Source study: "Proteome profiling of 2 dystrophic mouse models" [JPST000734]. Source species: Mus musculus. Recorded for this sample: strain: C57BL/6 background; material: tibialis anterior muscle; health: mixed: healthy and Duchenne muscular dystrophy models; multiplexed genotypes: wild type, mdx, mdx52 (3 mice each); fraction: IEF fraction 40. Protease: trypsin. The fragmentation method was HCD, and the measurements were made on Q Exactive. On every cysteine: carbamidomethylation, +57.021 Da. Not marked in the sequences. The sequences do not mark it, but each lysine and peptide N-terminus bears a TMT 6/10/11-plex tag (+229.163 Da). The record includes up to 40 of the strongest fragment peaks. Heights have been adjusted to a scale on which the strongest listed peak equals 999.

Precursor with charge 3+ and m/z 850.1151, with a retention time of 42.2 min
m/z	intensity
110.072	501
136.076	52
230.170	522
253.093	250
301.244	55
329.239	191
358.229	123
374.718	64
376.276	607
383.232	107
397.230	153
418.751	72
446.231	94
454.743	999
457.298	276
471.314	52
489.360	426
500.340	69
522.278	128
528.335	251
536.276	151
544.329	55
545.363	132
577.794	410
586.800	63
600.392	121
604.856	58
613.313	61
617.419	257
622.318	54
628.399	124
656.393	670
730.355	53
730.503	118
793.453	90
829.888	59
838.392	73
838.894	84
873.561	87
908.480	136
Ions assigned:
* 110.072 = imm(H)
* 136.076 = imm(Y)
* 230.170 = cleaved tag
* 253.093 = internal HD
* 301.244 = a1+
* 329.239 = b1+
* 376.276 = y1+
* 397.230 = b5++
* 446.231 = b6-NH3++
* 454.743 = b6++
* 457.298 = b2+
* 489.360 = y2+
* 500.340 = a3+
* 528.335 = b3+
* 536.276 = b7++
* 577.794 = b8-H2O++
* 586.800 = b8++
* 600.392 = y3-NH3+
* 613.313 = b9-H2O++
* 617.419 = y3+
* 622.318 = b9++
* 628.399 = a4+
* 656.393 = b4+
* 730.355 = b11++
* 730.503 = y4+
* 793.453 = b5+
* 838.392 = b13++
* 838.894 = b13++ isotope
* 873.561 = y5+
* 908.480 = b6+
Potential peptides:
1. VQAQHDYTATDTDE[Methyl]LQLK (0.90)
Elemental formula: C105[13C]8H180N26[15N]2O38; Monoisotopic mass: 2547.3222 Da; Matched intensity: 89%; Backbone bonds with an ion: 15 of 17; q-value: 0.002; From protein: Myc box-dependent-interacting protein 1 (Bin1, O08539); Position in protein: 520-537; Neutral mass: 2547.323 Da; Order not shown by the fragments: T10-D11, T12-D13